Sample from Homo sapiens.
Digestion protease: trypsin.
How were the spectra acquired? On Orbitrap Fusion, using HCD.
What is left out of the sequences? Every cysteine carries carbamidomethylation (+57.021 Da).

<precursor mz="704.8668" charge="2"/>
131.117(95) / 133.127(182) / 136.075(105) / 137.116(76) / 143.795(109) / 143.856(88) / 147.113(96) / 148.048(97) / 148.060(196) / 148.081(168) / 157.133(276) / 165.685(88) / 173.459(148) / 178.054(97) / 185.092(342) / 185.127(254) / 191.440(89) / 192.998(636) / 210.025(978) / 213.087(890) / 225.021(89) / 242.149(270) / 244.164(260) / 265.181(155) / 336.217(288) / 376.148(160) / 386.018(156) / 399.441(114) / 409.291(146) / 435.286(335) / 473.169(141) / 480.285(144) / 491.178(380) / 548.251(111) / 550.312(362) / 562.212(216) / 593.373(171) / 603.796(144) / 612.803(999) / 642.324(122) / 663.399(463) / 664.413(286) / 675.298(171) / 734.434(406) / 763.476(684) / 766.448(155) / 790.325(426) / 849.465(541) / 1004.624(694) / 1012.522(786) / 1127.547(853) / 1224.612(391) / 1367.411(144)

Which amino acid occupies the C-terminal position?
Lysine, written K.

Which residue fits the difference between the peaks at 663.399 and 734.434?
Observed 71.035, residue mass 71.037, matched to alanine (A).

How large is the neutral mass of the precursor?
1407.719 Da, the result of (m/z minus 1.00728) times 2.

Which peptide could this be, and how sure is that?
LAPDYDALDVANK[Label:2H(4)] (99%)

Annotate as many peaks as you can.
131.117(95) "unknown" / 133.127(182) "y1-H2O" / 136.075(105) "imm Y" / 137.116(76) "unknown" / 143.795(109) "unknown" / 143.856(88) "unknown" / 147.113(96) "unknown" / 148.048(97) "unknown" / 148.060(196) "unknown" / 148.081(168) "unknown" / 157.133(276) "a2" / 165.685(88) "unknown" / 173.459(148) "unknown" / 178.054(97) "unknown" / 185.092(342) "int. PD-CO" / 185.127(254) "b2" / 191.440(89) "unknown" / 192.998(636) "unknown" / 210.025(978) "unknown" / 213.087(890) "int. PD" / 225.021(89) "unknown" / 242.149(270) "unknown" / 244.164(260) "unknown" / 265.181(155) "y2" / 336.217(288) "y3" / 376.148(160) "int. PDY" / 386.018(156) "unknown" / 399.441(114) "unknown" / 409.291(146) "unknown" / 435.286(335) "y4" / 473.169(141) "unknown" / 480.285(144) "unknown" / 491.178(380) "int. PDYD" / 548.251(111) "unknown" / 550.312(362) "y5" / 562.212(216) "int. PDYDA" / 593.373(171) "unknown" / 603.796(144) "y11-H2O^2" / 612.803(999) "y11^2" / 642.324(122) "unknown" / 663.399(463) "y6" / 664.413(286) "unknown" / 675.298(171) "b6" / 734.434(406) "y7" / 763.476(684) "unknown" / 766.448(155) "unknown" / 790.325(426) "unknown" / 849.465(541) "y8" / 1004.624(694) "unknown" / 1012.522(786) "y9" / 1127.547(853) "y10" / 1224.612(391) "y11" / 1367.411(144) "unknown"

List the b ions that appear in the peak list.
b2 and b6.

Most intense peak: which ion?
For m/z 612.803, the assignment is y11^2: the last 11 residues (PDYDALDVANK), charge 2+.

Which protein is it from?
Large ribosomal subunit protein uL23 (RPL23A, P62750), residues 140 to 152.

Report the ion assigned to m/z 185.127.
m/z 185.127 is identified as b2, representing the first 2 residues (LA), charge 1+.